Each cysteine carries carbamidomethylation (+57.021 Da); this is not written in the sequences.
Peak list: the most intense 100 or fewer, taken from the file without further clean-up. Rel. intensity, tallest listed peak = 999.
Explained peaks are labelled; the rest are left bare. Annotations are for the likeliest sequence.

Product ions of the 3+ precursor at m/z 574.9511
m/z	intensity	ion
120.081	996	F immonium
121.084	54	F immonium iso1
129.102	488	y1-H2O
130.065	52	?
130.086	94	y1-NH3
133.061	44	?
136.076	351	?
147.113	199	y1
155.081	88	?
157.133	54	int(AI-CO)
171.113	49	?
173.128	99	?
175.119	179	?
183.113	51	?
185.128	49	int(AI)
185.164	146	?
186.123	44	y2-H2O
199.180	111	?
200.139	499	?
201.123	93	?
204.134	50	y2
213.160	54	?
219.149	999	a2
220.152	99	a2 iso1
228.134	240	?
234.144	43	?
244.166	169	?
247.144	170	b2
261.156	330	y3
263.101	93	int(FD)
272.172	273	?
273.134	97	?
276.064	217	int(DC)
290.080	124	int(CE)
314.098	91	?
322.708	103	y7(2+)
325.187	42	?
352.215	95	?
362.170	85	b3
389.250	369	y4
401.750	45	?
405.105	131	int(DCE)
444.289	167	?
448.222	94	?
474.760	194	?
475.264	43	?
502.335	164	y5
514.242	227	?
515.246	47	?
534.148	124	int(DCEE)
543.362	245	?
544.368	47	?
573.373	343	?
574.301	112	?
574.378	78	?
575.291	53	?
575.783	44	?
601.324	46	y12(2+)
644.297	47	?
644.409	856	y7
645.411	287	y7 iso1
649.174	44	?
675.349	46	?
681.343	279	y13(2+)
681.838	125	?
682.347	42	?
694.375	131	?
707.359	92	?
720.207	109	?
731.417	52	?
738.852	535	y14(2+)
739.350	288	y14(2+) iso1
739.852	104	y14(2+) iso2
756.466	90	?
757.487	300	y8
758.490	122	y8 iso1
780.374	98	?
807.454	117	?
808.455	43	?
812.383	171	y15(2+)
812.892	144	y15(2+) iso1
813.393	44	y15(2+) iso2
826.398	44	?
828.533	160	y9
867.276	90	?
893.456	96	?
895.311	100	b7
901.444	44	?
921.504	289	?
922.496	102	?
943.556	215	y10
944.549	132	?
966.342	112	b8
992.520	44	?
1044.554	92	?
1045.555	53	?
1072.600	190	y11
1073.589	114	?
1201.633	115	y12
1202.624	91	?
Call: VFDCEEDAIAAIKGGK
How sure: 99%
Lower-ranked matches: none in contention
PTMs: only the fixed ones
Chemical formula: C74H119N19O26S
Theoretical neutral mass: 1721.8294 Da
Backbone bonds with an ion: 14 of 15
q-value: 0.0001

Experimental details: Protein cleavage by trypsin.